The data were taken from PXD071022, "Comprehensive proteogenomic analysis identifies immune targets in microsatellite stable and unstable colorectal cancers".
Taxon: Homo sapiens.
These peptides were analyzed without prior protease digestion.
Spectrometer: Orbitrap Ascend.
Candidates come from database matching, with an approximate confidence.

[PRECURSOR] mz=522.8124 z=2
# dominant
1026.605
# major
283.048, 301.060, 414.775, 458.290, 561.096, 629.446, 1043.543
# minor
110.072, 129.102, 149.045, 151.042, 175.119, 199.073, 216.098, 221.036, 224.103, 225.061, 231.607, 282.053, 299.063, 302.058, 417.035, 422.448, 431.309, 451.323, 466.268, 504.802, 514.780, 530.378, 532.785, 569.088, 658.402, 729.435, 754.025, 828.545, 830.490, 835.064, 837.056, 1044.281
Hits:
1) ESAQVVKKR, firm, 99%
Formula: C44H81N15O14
Calculated monoisotopic mass: 1043.6087 Da
Precursor mass error: +1.4 ppm
Explained intensity: 18%
Bond coverage: 6 of 8
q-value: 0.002
Protein's organism: Homo sapiens
Precursor neutral mass: 1043.610 Da
Fragment annotation: {"y1": 175.12, "y3": 431.31, "y4": 530.38, "y5": 629.45, "y7": 828.55, "y7++": 414.78, "y8++": 458.29, "b2-H2O": 199.07}